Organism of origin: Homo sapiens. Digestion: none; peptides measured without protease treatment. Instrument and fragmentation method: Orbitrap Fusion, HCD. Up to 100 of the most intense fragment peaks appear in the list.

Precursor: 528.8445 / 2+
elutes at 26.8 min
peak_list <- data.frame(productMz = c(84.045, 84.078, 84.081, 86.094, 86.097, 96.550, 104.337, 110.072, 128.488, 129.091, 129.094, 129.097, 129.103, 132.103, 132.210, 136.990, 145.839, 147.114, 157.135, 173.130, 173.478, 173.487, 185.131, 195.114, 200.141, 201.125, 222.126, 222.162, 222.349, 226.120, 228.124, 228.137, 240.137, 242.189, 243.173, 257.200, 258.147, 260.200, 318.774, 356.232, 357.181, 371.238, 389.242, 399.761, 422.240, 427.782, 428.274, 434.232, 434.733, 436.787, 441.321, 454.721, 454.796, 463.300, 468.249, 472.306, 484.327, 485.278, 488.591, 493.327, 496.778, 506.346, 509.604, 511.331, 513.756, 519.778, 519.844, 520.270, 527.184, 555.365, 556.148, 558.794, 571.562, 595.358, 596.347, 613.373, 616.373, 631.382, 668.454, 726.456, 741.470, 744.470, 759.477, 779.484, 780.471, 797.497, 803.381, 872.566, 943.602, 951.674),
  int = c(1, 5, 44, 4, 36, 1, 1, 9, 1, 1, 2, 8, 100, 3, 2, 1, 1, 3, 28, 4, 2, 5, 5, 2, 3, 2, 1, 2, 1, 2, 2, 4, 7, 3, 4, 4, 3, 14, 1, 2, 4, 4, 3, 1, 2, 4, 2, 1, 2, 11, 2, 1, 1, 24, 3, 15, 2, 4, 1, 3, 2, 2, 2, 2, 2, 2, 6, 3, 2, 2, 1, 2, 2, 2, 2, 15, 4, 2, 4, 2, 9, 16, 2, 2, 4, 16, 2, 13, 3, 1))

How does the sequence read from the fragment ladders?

The neutral mass calculated from the precursor m/z 528.8445 and charge 2+ is 1055.674 Da.

We read the y series from the C-terminus, starting from water plus a proton (19.018):
y1 132.103: +113.085 = L/I
y2 260.200: +128.097 = K
y3 389.242: +129.042 = E
y5 616.373: +227.131 = possibly A + R, or L/I + N, or Q + V
y6 744.470: +128.097 = K
y7 872.566: +128.096 = K
Between the last y ion and the whole peptide (MH+): 184.12 = possibly A + L/I

b ladder, starting at 1.007 for a proton, read from the N-terminus:
b2 185.131: +184.124 = possibly A + L/I
b4 441.321: +256.190 = perhaps K + K
b5 555.365: +114.044 = N
b6 668.454: +113.089 = L/I
b7 797.497: +129.043 = E
Between the last b ion and the whole peptide (MH+ - H2O): 241.17 = possibly K + L/I

What the steps support is (184.124 Da)KKNLEKL; they leave the rest open. L = Leu or Ile.

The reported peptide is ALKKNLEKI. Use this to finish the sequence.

184.124: AL, 184.121 by calculation
The whole peptide comes to 1055.670 Da, against 1055.674 measured.

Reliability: 99%
Peak labels: 84.045 immonium E-H2O; 84.081 immonium K-NH3; 86.097 immonium L/I; 132.103 y1; 157.135 a2; 185.131 b2; 242.189 y2-H2O; 243.173 y2-NH3; 260.200 y2; 356.232 internal-KNL; 357.181 internal-NLE; 389.242 y3; 427.782 y7-H2O++; 428.274 y7-NH3++; 436.787 y7++; 441.321 b4; 463.300 b8++; 484.327 y8-H2O++; 485.278 internal-KNLE; 493.327 y8++; 519.844 precursor-H2O++; 555.365 b5; 616.373 y5; 668.454 b6; 726.456 y6-H2O; 744.470 y6; 779.484 b7-H2O; 780.471 b7-NH3; 797.497 b7; 872.566 y7